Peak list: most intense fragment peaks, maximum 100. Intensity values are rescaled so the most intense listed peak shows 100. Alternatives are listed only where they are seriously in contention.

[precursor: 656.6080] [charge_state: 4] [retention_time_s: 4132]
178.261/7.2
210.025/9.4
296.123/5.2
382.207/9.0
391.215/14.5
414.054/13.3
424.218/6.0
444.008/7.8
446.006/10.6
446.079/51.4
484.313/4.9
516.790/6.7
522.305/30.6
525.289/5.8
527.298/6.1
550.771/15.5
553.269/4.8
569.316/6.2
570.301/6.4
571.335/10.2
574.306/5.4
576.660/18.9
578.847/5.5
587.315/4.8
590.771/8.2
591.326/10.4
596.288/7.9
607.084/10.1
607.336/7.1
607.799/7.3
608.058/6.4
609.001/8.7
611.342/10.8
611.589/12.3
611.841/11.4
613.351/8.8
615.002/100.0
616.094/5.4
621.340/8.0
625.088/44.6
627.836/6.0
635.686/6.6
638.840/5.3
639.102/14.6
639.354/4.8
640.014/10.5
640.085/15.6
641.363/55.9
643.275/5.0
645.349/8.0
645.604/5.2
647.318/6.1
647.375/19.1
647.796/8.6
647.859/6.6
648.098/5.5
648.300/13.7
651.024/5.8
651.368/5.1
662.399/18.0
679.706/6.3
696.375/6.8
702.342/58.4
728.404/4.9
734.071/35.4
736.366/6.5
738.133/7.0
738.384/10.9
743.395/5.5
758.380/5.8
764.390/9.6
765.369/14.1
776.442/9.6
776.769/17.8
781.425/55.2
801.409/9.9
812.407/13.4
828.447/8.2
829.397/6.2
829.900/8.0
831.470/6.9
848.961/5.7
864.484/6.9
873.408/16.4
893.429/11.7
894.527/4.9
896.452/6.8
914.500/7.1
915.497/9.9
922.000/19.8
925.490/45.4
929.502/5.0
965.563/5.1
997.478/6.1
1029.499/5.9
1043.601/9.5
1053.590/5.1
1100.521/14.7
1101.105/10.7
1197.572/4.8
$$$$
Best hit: RTLSEDVKNKLKESVDPFIKNY (good)
Theoretical neutral mass: 2622.4017 Da | Precursor mass error: +0.4 ppm | From protein: Uncharacterized protein (CHLRE_02g095146v5, A8JEG6) | Protein's organism: Chlamydomonas reinhardtii
Peaks accounted for:
296.123 y2
391.215 y6++
424.218 y3
576.660 b15+++
587.315 b5
615.002 b16+++
641.363 y16+++
679.706 y17+++
696.375 b18+++
702.342 b6
734.071 b19+++
764.390 y6-NH3
776.769 b20+++
781.425 y6
801.409 b7
864.484 b15++
896.452 y7
922.000 b16++
929.502 b8

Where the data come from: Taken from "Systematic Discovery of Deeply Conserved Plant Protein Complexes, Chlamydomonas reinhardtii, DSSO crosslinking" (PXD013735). Sample from Chlamydomonas reinhardtii. Co-fractionation and crosslinking mass spectrometry to discover conserved protein complexes in Chlamydomonas reinhardtii. A native cell extract was separated by size exclusion chromatography. Each fraction was crosslinked with DSSO and digested with trypsin or chymotrypsin, and each digest was run twice. Peptides were produced with chymotrypsin as the protease. Fragmentation: CID; instrument: Orbitrap Fusion Lumos.